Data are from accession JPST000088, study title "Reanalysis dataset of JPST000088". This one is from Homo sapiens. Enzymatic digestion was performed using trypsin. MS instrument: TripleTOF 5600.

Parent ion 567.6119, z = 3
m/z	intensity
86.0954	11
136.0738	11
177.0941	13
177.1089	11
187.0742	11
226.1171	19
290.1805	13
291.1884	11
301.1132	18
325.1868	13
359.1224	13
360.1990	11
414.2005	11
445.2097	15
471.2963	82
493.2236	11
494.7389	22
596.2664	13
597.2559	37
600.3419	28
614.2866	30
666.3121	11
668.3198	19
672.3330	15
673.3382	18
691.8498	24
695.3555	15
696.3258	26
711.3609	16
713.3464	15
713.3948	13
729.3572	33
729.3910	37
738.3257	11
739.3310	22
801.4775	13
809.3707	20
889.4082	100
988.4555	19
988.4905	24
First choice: GENLEAVVC(+57.02)EEPQVK [99%]
Monoisotopic mass: 1699.8087 Da
Matched intensity: 62%
Backbone bonds with an ion: 9 of 14
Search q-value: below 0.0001
Protein match: CD99 antigen-like protein 2 (CD99L2, Q8TCZ2)
Protein positions: 228-242
Order not shown by the fragments: G1-E2, E5-A6, P12-K15
What each peak is: 471.2963 [y(4)], 600.3419 [y(5)], 729.3910 [y(6)], 889.4082 [y(7)], 445.2097 [y(7)(2+)], 988.4905 [y(8)], 494.7389 [y(8)(2+)], 187.0742 [b(2)], 301.1132 [b(3)], 414.2005 [b(4)], 614.2866 [b(6)], 713.3464 [b(7)], 711.3609 [y(6)-H2O], 691.8498 [y(12)-H2O(2+)], 596.2664 [b(6)-H2O], 597.2559 [b(6)-NH3], 696.3258 [b(7)-NH3], 325.1868 [int(PQV)], 86.0954 [imm L/I]